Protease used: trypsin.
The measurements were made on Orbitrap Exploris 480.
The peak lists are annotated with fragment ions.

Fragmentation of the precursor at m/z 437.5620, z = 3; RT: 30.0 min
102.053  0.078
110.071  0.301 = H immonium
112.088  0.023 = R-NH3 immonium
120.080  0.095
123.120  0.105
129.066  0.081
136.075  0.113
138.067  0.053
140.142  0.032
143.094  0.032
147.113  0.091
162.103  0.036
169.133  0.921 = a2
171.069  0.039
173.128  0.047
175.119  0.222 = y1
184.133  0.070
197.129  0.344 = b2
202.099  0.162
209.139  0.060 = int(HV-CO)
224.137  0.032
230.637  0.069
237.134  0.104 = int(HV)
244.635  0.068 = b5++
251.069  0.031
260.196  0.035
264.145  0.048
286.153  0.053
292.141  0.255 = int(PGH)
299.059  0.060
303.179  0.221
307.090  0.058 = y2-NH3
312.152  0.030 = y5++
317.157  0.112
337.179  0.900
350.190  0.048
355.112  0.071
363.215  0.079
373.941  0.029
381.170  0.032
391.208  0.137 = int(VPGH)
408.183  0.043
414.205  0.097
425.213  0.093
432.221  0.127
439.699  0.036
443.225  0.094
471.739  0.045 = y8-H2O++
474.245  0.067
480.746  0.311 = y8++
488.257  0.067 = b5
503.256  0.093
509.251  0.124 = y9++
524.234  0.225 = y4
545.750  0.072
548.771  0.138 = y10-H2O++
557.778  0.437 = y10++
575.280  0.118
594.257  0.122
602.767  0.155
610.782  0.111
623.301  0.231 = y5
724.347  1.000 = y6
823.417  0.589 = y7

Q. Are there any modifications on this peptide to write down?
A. Yes; methylthio (MMTS) blocking on C11.

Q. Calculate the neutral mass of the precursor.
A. 1309.664 Da, calculated as (m/z − 1.00728) × 3.

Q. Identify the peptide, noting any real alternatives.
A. PVPGHVTVSIC[Methylthio]R (prob. 99%)

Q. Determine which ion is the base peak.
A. Assignment for m/z 724.347: y6, i.e. the last 6 residues (TVSICR), charge 1+.

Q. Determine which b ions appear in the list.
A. b2 and b5.

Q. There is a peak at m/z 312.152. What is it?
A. The peak at m/z 312.152 is assigned to y5++, which represents the last 5 residues (VSICR), charge 2+.